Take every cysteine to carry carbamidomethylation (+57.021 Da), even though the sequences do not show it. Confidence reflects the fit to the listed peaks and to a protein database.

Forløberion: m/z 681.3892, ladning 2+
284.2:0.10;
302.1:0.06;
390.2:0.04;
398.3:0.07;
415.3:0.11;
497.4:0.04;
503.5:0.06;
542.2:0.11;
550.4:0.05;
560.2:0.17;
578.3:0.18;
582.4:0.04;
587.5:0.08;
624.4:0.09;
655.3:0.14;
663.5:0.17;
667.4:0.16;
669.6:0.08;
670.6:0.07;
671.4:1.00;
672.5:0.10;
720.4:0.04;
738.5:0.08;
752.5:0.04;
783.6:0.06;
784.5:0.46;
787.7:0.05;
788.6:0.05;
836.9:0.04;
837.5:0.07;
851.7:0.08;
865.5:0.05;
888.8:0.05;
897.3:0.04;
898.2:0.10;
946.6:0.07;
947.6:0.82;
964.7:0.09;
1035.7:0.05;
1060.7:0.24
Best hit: STIIYLPEFIR(+10), 99%
Modified residues: a heavy SILAC label on R11 | Formula: C59[13C]6H102N10[15N]4O17 | Calculated monoisotopic mass: 1360.7630 Da | Precursor mass error: +0.6 ppm | Cleavages seen: 5 of 10
Ions assigned: 284.2 is b(3)-H2O, 302.1 is b(3), 398.3 is b(4)-NH3, 415.3 is b(4), 550.4 is a(5), 578.3 is b(5), 587.5 is y(9) 2+, 671.4 is y(5), 784.5 is y(6), 947.6 is y(7), 1060.7 is y(8)

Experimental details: Organism: Staphylococcus aureus subsp. aureus str. Newman. Conditions of this sample: strain: Newman; material: cells; medium: chemically defined medium without methionine; treatment: methionine addition after methionine deprivation; dose: 10 mM methionine. The sample was digested using trypsin. The fragment scans are low resolution (about ±0.5 m/z).